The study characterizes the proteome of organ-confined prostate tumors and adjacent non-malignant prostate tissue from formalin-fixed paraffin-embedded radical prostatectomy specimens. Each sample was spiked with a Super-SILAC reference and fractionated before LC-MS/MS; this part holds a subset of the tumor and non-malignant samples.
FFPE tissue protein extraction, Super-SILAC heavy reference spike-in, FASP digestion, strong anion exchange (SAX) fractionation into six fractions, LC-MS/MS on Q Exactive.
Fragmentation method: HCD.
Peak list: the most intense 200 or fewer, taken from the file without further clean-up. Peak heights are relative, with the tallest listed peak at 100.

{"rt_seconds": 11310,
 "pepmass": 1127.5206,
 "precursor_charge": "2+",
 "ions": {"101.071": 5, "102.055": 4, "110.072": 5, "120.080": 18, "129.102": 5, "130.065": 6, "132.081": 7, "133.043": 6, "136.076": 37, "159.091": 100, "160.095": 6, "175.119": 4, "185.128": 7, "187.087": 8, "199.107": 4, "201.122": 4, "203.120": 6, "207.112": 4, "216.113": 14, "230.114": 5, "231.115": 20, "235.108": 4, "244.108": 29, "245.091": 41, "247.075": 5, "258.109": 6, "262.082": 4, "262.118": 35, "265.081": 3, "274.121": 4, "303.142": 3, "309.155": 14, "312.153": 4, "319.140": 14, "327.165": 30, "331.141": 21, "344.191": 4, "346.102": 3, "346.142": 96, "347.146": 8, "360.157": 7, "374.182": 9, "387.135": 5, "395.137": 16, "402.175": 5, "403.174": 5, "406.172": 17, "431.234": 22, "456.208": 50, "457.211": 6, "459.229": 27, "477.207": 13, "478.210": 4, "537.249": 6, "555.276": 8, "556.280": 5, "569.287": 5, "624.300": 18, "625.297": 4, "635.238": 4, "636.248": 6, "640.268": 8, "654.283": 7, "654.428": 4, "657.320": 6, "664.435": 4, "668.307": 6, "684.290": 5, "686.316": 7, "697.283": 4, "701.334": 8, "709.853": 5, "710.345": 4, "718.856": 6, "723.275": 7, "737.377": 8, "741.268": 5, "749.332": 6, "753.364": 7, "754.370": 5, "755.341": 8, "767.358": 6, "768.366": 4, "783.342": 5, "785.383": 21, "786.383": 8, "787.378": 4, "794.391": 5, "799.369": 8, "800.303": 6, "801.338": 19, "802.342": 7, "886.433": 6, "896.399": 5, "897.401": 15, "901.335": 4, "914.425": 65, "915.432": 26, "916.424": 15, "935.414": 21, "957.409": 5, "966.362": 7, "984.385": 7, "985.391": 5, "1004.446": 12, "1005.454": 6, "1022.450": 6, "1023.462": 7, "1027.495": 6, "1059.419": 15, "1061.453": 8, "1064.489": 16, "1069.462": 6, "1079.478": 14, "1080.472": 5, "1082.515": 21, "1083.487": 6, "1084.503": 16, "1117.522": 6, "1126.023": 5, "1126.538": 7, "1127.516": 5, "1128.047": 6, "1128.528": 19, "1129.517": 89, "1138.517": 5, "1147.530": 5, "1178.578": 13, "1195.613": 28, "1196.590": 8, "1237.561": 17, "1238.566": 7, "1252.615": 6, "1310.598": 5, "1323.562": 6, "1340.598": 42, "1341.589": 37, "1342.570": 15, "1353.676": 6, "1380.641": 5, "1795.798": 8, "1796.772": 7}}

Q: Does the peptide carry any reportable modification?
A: Yes, report carbamidomethylation on C15.

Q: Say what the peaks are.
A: y2 +WG (262.118); y3 +G (319.140); y4 +S (406.172); y5 +A (477.207); y6 +Y (640.268); y7 +C[Carbamidomethyl] (800.303); y8 +T (901.335); y10 +GT (1059.419); y13 +PAL (1340.598); y17 (1795.798); b2 +VM (231.115); b3 +D (346.142); b4 +L (459.229); b6 +PT (657.320); b7 +Q (785.383); b8 +E (914.425); b10 +PA (1082.515); b11 +L (1195.613); b12 +G (1252.615); b13 +T (1353.676); y2-H2O (244.108); y9-H2O (984.385); b8-H2O (896.399); b8-NH3 (897.401); b10-H2O (1064.489); b11-NH3 (1178.578); a2 (203.120); a4 (431.234); a8 (886.433); p++ (1127.516); int. AL (185.128); int. PT (199.107); int. YA-CO (207.112); int. TQ (230.114); int. YA (235.108); int. MD (247.075); int. QE (258.109); int. PTQ-H2O (309.155); int. PTQ (327.165); int. SGW (331.141); int. MDL (360.157); int. C[Carbamidomethyl]YA (395.137); int. ASGW (402.175); int. PTQE (456.208); int. MDLP (457.211); int. PTQEPA (624.300); imm Q (101.071); imm E (102.055); imm C(cam) (133.043); imm Y (136.076); imm W (159.091); imm W iso1 (160.095); b3 iso1 (347.146); y5 iso1 (478.210); int. PTQEPA iso1 (625.297); b7 iso1 (786.383); b8 iso1 (915.432); y9-H2O iso1 (985.391)

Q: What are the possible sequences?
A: VMDLPTQEPALGTTC[Carbamidomethyl]YASGWG
Conf.: near certain, 99%

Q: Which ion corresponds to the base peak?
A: mz=159.091; ion=imm W; description=the immonium ion of tryptophan

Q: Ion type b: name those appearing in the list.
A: b2, b3, b4, b6, b7, b8, b10, b11, b12 and b13.

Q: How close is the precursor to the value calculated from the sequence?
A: Calculated m/z 1127.5114 implies an error of +8.2 ppm.

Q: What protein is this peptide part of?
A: Prostate-specific antigen (KLK3, P07288), residues 138 to 158.